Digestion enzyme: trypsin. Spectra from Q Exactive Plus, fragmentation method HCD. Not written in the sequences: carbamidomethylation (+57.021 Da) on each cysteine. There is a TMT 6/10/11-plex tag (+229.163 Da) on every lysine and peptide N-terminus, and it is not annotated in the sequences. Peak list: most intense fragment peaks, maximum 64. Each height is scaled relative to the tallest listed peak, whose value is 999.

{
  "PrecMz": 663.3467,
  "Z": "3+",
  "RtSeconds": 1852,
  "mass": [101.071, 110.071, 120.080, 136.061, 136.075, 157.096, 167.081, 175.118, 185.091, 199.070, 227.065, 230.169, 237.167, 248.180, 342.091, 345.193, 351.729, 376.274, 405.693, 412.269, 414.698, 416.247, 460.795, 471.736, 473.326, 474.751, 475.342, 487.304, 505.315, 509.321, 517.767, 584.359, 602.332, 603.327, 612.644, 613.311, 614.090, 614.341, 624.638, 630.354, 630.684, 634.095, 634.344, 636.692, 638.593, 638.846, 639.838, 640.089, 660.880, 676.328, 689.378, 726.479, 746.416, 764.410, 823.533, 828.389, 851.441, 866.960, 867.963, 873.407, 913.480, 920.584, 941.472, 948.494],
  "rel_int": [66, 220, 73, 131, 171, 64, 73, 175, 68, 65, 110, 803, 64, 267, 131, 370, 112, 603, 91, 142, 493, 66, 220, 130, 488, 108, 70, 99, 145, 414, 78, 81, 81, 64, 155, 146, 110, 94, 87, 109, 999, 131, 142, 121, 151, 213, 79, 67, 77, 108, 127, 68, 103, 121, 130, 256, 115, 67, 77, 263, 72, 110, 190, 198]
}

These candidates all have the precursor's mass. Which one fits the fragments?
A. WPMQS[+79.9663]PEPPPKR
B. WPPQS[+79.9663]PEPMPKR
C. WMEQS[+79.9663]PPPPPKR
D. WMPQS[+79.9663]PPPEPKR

C
Matching the b and y ions to the spectrum gives 5 for A, 2 for B, 9 for C and 2 for D.

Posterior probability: 99%
Peaks accounted for: imm. Q at 101.071; y1 at 175.118; cleaved tag at 230.169; y5++ at 412.269; b1 at 416.247; y6++ at 460.795; y7++ at 509.321; p-H3PO4+++ at 630.684; b3 at 676.328; y4 at 726.479; y5 at 823.533; b5-H3PO4 at 873.407; y6 at 920.584